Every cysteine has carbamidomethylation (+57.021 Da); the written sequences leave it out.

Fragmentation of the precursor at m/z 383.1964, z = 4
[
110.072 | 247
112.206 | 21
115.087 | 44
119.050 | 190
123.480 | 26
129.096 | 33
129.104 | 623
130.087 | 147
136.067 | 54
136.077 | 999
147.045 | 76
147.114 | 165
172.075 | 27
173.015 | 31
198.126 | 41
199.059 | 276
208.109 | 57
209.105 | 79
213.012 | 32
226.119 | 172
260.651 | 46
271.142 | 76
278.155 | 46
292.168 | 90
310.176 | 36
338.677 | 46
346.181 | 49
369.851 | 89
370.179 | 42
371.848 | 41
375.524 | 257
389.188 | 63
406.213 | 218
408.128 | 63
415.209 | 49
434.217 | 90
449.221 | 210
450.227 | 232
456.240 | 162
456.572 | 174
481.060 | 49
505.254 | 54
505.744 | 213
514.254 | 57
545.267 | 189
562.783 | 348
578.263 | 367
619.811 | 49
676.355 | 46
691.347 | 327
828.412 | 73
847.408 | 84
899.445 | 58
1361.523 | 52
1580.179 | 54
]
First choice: YKNPQAHIEGNMK (confident)
Monoisotopic mass: 1528.7456 Da
Bonds covered: 11 of 12
Precursor neutral mass: 1528.756 Da
Fragment matches: 110.072 imm H, 129.104 y1-H2O, 130.087 y1-NH3, 136.077 imm Y, 147.114 y1, 172.075 int GN, 198.126 int PQ-CO, 209.105 int AH, 226.119 int PQ, 278.155 y2, 292.168 b2, 346.181 y6++, 375.524 y10+++, 389.188 b3-NH3, 406.213 b3, 434.217 int PQAH, 449.221 y4, 450.227 y8++, 456.240 y12+++, 456.572 y12+++ 13C, 505.254 y9-H2O++, 505.744 y9-NH3++, 514.254 y9++, 562.783 y10++, 578.263 y5, 619.811 y11++, 691.347 y6, 828.412 y7, 899.445 y8

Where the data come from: Organism(s): Homo sapiens. Frag. method: HCD.